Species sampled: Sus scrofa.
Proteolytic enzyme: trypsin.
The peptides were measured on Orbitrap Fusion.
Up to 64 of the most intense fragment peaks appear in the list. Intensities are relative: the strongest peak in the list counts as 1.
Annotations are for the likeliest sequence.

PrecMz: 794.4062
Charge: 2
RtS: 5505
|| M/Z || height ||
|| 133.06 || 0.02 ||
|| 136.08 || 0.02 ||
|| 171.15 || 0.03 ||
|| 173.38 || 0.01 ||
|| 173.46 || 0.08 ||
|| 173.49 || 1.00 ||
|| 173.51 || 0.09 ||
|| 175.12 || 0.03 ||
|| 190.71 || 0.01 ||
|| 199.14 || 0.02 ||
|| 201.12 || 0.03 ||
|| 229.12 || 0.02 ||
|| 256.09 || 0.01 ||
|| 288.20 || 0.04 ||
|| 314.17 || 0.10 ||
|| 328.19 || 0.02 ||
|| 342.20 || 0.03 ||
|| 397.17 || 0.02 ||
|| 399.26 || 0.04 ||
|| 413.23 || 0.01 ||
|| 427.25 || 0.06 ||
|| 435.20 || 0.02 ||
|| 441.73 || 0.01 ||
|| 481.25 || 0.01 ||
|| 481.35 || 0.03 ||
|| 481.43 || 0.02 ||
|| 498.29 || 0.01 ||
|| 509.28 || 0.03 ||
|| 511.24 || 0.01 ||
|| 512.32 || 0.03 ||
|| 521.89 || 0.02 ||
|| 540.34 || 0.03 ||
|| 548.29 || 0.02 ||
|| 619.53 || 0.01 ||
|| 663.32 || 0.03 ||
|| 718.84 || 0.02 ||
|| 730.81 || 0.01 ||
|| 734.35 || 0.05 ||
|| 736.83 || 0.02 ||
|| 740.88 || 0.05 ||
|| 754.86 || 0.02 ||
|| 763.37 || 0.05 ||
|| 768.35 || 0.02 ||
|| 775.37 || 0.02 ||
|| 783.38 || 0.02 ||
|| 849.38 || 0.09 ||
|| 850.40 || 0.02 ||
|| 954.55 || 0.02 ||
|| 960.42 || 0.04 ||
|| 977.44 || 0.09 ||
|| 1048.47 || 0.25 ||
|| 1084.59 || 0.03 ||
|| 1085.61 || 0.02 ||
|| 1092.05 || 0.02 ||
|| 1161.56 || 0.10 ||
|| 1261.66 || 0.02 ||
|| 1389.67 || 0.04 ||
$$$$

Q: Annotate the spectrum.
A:
ion	m/z
y9	1048.47
b3	314.17
y10	1161.56
y8	977.44
y7	849.38
b4	427.25
y6	734.35
y12	1389.67
a4	399.26
y8-17	960.42
y1	175.12
b5	540.34
a2	171.15
DLL internal	342.20
y5	663.32
b2	199.14
y3	435.20
y4	548.29
VDL internal	328.19

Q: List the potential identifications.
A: VVDLLAQDADIVC[Carboxymethyl]R
Estimated probability: 0.99
Other contenders: -

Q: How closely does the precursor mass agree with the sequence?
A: The theoretical m/z is 794.4060, which gives an error of +0.3 ppm.